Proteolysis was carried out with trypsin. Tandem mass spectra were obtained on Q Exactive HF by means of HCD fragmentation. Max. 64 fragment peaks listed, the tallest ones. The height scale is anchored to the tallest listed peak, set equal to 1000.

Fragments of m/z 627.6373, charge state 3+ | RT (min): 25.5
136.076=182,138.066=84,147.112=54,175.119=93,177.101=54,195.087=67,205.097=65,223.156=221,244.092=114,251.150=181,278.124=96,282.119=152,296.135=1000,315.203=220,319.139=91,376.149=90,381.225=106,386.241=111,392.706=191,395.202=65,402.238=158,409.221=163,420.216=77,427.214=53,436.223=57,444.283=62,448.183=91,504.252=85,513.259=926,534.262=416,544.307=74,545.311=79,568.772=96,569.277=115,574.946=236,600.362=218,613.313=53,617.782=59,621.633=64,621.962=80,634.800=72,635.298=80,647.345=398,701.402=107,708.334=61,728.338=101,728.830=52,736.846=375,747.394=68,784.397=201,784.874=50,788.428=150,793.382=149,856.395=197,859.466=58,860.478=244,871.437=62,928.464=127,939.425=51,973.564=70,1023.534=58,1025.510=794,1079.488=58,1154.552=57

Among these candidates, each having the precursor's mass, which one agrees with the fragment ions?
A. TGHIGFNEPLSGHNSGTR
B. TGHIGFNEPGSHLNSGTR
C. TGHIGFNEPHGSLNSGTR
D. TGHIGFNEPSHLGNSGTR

B = TGHIGFNEPGSHLNSGTR.

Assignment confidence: high
Assigned peaks:
y(1) 175.12
int. GF-28 177.10
int. GH 195.09
int. GF 205.10
int. HI-28 223.16
int. NE 244.09
int. HI 251.15
b(3)-18 278.12
int. GSH 282.12
b(3) 296.14
int. GFN 319.14
a(4) 381.23
y(7)^2 392.71
int. GSHL 395.20
b(4) 409.22
y(4) 420.22
y(8)-18^2 427.21
y(8)^2 436.22
int. GFNE 448.18
y(10)-18^2 504.25
y(10)^2 513.26
y(5) 534.26
y(11)-18^2 568.77
y(11)-18^2 13C 569.28
y(16)^3 574.95
b(6) 613.31
b(12)^2 617.78
parent-18^3 621.63
parent-17^3 621.96
y(12)^2 634.80
y(12)^2 13C 635.30
y(6) 647.35
y(13)^2 708.33
y(14)-17^2 728.34
y(14)^2 736.85
y(7) 784.40
y(15)-17^2 784.87
y(15)^2 793.38
b(8) 856.40
y(8) 871.44
y(9) 928.46
y(10) 1025.51
b(11)-18 1079.49
y(11) 1154.55